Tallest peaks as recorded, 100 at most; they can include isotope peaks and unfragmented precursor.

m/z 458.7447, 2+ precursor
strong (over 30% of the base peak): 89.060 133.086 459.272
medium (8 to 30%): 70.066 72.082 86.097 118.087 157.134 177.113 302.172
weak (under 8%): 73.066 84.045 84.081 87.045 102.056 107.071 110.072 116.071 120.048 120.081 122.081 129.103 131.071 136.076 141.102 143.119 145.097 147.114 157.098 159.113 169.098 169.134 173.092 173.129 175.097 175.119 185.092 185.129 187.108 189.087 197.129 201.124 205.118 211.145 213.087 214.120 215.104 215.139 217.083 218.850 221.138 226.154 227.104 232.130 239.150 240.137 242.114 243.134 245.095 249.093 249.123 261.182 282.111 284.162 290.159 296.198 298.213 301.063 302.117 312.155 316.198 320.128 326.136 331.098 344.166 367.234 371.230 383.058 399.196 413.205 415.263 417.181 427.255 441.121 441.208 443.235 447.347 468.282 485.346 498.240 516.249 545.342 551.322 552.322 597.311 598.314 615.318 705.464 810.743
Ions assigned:
y1 +V 118.087
y2 +S 205.118
y3 +P 302.172
b2 +AT 173.092
b3 +M(+15.99) 320.128
b4 +P 417.181
b5 +V 516.249
b6 +V 615.318
y2-H2O 187.108
y3-H2O 284.162
b3-H2O 302.117
b5-H2O 498.240
b6-CH4SO 551.322
b6-H2O 597.311
a2 145.097
internal PVV 296.198
internal M(+15.99)PV 344.166
internal M(+15.99)PVV 443.235
immonium P 70.066
immonium V 72.082
b6-CH4SO iso1 552.322
b6-H2O iso1 598.314
Proposed sequence: ATM(+15.99)PVVPSV
Confidence: 99%
Runners-up: none close
PTMs: oxidation on M3 | Molecular formula: C40H69N9O13S | Precursor mass error: +1.4 ppm | Intensity explained: 21% | Backbone bonds with an ion: 7 of 8 | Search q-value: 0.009 | Measured neutral mass: 915.475 Da | Stretches of unproven order: A1-T2

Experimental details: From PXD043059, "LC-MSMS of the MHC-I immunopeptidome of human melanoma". The origin of the sample is Homo sapiens. The sample: extract: MHC class I immunoprecipitated peptides. Sample preparation did not include digestion with a protease. The data come from orbitrap.